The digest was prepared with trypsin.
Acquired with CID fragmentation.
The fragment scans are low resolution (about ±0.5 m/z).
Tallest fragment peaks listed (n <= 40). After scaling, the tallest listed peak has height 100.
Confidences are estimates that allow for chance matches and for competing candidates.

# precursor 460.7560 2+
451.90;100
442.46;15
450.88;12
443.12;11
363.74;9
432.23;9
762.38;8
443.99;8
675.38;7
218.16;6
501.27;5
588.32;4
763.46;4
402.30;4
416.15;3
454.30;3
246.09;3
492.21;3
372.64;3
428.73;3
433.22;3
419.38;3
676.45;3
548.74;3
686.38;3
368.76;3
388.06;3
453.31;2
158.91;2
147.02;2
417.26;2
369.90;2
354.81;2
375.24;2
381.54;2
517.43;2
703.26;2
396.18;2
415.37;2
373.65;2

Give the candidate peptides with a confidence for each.
TGSSSVAIAK
Match confidence: 0.99
Alternative assignments: n/a

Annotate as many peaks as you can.
y1	147.02
b3	246.09
y4	402.30
p-18^2+	451.90
y6	588.32
b8	703.26
y8	762.38
y8 isotope	763.46

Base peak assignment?
The signal at m/z 451.90 corresponds to p-18^2+, namely the whole peptide after loss of water.